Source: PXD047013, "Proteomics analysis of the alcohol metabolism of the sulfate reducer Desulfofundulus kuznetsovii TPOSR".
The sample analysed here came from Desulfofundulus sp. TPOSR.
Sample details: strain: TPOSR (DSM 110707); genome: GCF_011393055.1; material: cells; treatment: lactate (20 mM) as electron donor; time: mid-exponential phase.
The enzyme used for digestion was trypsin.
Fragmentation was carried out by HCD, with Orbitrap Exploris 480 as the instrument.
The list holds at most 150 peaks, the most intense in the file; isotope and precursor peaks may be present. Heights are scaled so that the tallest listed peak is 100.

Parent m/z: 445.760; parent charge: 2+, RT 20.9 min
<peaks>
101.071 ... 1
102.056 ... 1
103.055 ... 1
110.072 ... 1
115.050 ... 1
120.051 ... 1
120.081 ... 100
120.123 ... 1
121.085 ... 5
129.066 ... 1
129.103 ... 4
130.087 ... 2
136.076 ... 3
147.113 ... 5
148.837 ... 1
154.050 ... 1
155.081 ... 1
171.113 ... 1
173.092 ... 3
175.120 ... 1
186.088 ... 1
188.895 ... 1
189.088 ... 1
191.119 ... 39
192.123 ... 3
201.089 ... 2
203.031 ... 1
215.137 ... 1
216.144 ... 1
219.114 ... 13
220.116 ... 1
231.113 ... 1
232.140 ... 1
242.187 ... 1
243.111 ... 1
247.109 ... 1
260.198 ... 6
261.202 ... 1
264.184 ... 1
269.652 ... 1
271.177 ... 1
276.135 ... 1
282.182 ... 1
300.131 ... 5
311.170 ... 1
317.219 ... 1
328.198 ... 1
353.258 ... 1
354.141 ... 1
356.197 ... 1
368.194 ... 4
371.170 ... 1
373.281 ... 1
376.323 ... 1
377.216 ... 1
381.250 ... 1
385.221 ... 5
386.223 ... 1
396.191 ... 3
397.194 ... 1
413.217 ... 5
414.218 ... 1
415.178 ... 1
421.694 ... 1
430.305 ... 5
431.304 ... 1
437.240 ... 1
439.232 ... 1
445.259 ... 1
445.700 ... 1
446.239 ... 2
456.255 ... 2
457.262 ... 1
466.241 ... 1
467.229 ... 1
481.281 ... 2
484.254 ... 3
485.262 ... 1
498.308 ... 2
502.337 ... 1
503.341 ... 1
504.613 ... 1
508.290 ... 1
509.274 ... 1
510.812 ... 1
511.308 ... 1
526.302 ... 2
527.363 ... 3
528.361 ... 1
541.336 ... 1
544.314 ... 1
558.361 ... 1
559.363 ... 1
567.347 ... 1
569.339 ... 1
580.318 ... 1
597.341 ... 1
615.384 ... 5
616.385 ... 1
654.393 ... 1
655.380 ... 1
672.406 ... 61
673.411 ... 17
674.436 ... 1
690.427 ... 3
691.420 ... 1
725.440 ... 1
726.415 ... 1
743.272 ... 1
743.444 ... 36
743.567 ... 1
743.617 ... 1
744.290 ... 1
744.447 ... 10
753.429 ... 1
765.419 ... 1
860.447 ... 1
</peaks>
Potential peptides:
* FAGGQGILK - 0.99
Modifications: none | Calculated mass: 889.5022 Da | Intensity explained: 76% | Bonds covered: 8 of 8 | Cleavage: one end was not made by the enzyme | Residues whose order the peaks leave open: none
Interpreted peaks: 101.07: Q immonium | 115.05: internal GG | 120.08: F immonium | 121.09: F immonium isotope | 129.07: internal AG | 129.10: y1-H2O | 130.09: y1-NH3 | 147.11: y1 | 171.11: internal GI | 186.09: internal GQ | 191.12: a2 | 192.12: a2 isotope | 219.11: b2 | 220.12: b2 isotope | 242.19: y2-H2O | 243.11: internal GGQ | 260.20: y2 | 261.20: y2 isotope | 276.14: b3 | 300.13: internal GGQG | 356.20: internal GQGI | 373.28: y3 | 430.31: y4 | 431.30: y4 isotope | 541.34: y5-NH3 | 558.36: y5 | 615.38: y6 | 616.39: y6 isotope | 655.38: y7-NH3 | 672.41: y7 | 673.41: y7 isotope | 726.42: y8-NH3 | 743.44: y8